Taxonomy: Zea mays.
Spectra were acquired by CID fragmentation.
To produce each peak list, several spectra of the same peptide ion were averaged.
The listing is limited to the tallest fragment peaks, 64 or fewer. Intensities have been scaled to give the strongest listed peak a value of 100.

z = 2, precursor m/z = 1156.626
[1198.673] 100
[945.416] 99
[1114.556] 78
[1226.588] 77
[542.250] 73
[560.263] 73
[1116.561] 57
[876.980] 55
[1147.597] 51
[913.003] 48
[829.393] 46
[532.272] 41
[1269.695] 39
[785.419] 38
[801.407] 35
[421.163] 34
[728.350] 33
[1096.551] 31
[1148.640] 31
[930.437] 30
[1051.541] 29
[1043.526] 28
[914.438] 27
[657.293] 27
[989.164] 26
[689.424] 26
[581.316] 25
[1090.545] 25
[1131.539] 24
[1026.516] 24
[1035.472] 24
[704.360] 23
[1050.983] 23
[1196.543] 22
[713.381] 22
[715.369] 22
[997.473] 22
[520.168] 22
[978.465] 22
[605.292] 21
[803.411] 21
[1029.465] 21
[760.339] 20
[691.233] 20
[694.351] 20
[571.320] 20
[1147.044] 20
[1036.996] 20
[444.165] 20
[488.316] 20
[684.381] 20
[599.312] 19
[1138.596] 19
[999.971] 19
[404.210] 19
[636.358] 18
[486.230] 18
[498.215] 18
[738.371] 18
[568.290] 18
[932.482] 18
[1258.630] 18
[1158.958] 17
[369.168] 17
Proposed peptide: SSVQSAPATTLAPGPATSSILSIR - 0.90
Mods: none; Molecular formula: C99H170N28O35; Calculated mass: 2311.2383 Da; Matched intensity: 38%; Bonds covered: 7 of 23; Protein's organism: Zea mays
Assigned peaks: y4+ (488.316); y12+ (1198.673); y13+ (1269.695); y18++ (876.980); b6+ (560.263); b8+ (728.350); b9+ (829.393); b10+ (930.437); b11+ (1043.526); b12+ (1114.556); b6-H2O+ (542.250); b11-NH3+ (1026.516); b12-H2O+ (1096.551); a6+ (532.272); a9+ (801.407); prec-H2O++ (1147.597)